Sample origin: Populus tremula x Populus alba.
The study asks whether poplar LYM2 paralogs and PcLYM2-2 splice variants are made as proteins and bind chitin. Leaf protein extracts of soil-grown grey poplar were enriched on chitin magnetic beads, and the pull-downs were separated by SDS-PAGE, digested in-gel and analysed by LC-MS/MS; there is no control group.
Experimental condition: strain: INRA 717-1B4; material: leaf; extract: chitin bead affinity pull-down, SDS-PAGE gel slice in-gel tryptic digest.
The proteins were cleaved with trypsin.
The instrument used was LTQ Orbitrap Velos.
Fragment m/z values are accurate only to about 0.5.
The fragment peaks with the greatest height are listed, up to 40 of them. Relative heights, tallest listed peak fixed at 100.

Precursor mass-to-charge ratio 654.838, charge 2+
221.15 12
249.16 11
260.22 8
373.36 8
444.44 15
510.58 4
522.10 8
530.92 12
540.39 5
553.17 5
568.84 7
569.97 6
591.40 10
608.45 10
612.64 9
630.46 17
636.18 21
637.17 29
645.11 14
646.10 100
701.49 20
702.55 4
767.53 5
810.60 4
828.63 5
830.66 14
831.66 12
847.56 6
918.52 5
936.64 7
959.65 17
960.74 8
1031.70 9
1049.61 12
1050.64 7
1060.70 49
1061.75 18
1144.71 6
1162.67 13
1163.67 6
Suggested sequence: TFTEEAE[+57.0215]ALLK
P(correct): 90%
Modifications: carbamidomethylation on E7
Molecular formula: C58H93N13O21
Calculated monoisotopic mass: 1307.6609 Da
Explained intensity: 73%
Bond coverage: 9 of 10
Neutral mass: 1307.661 Da
Peak labels: a2 221.15 | b2 249.16 | y2 260.22 | y3 373.36 | y4 444.44 | y9^2 530.92 | b5 608.45 | y5 630.46 | parent-H2O^2 646.10 | y6 701.49 | y6+i 702.55 | y7 830.66 | b7-H2O 847.56 | b8-H2O 918.52 | b8 936.64 | y8 959.65 | y8+i 960.74 | b9-H2O 1031.70 | b9 1049.61 | b9+i 1050.64 | y9 1060.70 | y9+i 1061.75 | b10-H2O 1144.71 | b10 1162.67 | b10+i 1163.67